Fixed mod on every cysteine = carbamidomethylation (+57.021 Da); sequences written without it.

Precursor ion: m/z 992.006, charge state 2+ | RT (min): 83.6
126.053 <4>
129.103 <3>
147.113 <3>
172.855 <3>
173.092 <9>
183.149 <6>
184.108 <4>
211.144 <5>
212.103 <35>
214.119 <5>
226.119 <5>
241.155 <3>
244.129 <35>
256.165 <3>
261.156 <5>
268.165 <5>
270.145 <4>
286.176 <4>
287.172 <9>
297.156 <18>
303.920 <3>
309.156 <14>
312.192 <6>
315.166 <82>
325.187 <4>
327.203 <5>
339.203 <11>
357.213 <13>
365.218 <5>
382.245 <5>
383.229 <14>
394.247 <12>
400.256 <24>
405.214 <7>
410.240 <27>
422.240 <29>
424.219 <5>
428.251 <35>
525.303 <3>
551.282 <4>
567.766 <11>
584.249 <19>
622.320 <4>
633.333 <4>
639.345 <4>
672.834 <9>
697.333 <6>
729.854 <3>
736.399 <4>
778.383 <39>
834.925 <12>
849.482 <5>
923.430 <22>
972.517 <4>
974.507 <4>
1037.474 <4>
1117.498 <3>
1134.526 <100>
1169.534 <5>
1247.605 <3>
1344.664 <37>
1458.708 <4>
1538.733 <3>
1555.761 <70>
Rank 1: TAAALPNPIPNPEICYNK
Reliability: 0.99
Elemental formula: C88H139N23O27S
Monoisotopic mass: 1981.9931 Da
Taxon: Mus musculus
Termini: one end was not made by the enzyme
Order not shown by the fragments: T1-A2, P12-E13
Peak labels: y1-H2O = 129.103, y1 = 147.113, b2 = 173.092, int(LP-CO) = 183.149, int(PN-CO) = 184.108, int(LP) = 211.144, int(PN) = 212.103, int(AAA) = 214.119, b3-H2O = 226.119, b3 = 244.129, int(AAL) = 256.165, y2 = 261.156, a4 = 287.172, b4-H2O = 297.156, int(PNP) = 309.156, b4 = 315.166, int(LPN) = 325.187, int(AAAL) = 327.203, a5 = 400.256, b5-H2O = 410.240, int(LPNP) = 422.240, y3 = 424.219, b5 = 428.251, b6 = 525.303, int(PNPEI) = 551.282, y9++ = 567.766, y4 = 584.249, b7-NH3 = 622.320, int(PNPIPN) = 633.333, b7 = 639.345, y11++ = 672.834, y5 = 697.333, y12++ = 729.854, b8 = 736.399, y13++ = 778.383, y14++ = 834.925, b9 = 849.482, y7 = 923.430, y8 = 1037.474, y9-NH3 = 1117.498, y9 = 1134.526, y10 = 1247.605, y11 = 1344.664, y12 = 1458.708, y13-NH3 = 1538.733, y13 = 1555.761

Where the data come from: The sample analysed here came from Mus musculus. The sample: genotype: wild type; health: healthy. The peptides result from digestion with trypsin. Instrument: Q Exactive HF-X (fragmentation by HCD).